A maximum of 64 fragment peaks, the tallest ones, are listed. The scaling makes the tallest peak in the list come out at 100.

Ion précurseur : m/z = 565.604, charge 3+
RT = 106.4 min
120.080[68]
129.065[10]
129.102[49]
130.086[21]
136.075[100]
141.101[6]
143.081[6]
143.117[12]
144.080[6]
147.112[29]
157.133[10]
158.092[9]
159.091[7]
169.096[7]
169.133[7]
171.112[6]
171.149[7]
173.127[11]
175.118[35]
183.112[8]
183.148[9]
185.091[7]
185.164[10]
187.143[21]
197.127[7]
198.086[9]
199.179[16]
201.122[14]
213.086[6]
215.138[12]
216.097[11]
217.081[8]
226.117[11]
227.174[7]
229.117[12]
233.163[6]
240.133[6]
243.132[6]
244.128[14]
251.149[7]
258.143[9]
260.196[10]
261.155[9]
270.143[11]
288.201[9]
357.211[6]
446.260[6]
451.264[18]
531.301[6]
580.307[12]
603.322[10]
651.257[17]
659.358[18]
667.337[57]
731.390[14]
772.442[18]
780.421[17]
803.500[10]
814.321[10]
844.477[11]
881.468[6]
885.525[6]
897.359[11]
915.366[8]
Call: KDDYEYTLSEYLR (0.99)
Formula: C76H111N17O27 | Theoretical neutral mass: 1693.7835 Da | Intensity explained: 36% | Backbone bonds with an ion: 9 of 12 | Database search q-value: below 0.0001 | Protein: Geranylgeranyl transferase type-2 subunit beta (RABGGTB, A0A671WIG0) | Organism: Sparus aurata | Residues whose order the peaks leave open: K1-D2, D3-E5
Fragment ions: 175.118 y1 +R; 288.201 y2 +L; 451.264 y3 +Y; 580.307 y4 +E; 667.337 y5 +S; 780.421 y6 +L; 881.468 y7 +T; 244.128 b2 +KD; 651.257 b5 +DYE; 814.321 b6 +Y; 915.366 b7 +T; 158.092 y1-NH3; 226.117 b2-H2O; 897.359 b7-H2O; 136.075 Y immonium

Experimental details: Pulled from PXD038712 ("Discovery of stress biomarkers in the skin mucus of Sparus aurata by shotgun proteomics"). The material is from Sparus aurata. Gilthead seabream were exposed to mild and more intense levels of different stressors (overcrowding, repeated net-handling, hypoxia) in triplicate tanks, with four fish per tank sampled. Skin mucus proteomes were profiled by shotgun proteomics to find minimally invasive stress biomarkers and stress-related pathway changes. Sample details: material: skin mucus; treatment: hypoxia. Enzyme: trypsin. Spectra from Q Exactive.